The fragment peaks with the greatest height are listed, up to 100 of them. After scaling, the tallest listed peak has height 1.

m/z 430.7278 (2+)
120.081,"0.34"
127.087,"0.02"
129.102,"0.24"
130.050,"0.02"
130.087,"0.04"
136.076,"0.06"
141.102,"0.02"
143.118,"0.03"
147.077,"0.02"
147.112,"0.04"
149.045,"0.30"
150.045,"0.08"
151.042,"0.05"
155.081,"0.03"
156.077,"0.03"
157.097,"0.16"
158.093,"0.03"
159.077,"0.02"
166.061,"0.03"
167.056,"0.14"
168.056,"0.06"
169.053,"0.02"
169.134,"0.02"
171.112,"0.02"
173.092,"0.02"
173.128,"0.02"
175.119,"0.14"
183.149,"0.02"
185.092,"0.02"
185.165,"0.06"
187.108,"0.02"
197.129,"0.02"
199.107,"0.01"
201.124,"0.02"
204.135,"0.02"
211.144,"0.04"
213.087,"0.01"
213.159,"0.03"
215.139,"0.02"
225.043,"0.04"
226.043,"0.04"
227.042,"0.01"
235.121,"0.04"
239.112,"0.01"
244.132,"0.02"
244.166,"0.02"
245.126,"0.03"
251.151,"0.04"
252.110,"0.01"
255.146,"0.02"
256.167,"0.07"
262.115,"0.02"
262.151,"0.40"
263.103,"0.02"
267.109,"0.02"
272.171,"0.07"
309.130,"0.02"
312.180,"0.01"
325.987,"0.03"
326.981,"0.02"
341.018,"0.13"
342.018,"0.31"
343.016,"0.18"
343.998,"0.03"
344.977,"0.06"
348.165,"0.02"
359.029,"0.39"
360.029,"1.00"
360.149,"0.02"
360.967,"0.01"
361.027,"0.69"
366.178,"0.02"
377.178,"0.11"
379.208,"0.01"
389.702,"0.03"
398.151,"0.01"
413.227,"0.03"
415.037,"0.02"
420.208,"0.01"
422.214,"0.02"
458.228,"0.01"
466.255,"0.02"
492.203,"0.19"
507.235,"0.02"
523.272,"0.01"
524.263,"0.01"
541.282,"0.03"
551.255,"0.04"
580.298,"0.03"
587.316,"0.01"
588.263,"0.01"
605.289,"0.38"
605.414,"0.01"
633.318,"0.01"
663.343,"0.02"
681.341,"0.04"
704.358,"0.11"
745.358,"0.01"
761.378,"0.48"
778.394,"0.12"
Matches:
  VGVLDDSR [99%]
Modified residues: none
Theoretical neutral mass: 859.4399 Da
Precursor mass error: +1.3 ppm
Share of listed intensity explained: 30%
Bonds covered: 7 of 7
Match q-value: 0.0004
Observed mass: 859.441 Da
Stretches of unproven order: none
Annotated peaks:
m/z 129.10: a2
m/z 157.10: b2
m/z 158.09: y1-NH3
m/z 175.12: y1
m/z 245.13: y2-NH3
m/z 256.17: b3
m/z 262.15: y2
m/z 360.15: y3-NH3
m/z 377.18: y3
m/z 422.21: prec-NH3^2
m/z 492.20: y4
m/z 588.26: y5-NH3
m/z 605.29: y5
m/z 704.36: y6
m/z 761.38: y7

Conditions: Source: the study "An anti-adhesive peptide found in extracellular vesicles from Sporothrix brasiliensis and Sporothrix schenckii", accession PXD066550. In terms of species, the sample is from Sporothrix sp. The peptides result from digestion with trypsin. Fragment spectra were generated by HCD and measured on Orbitrap Exploris 480.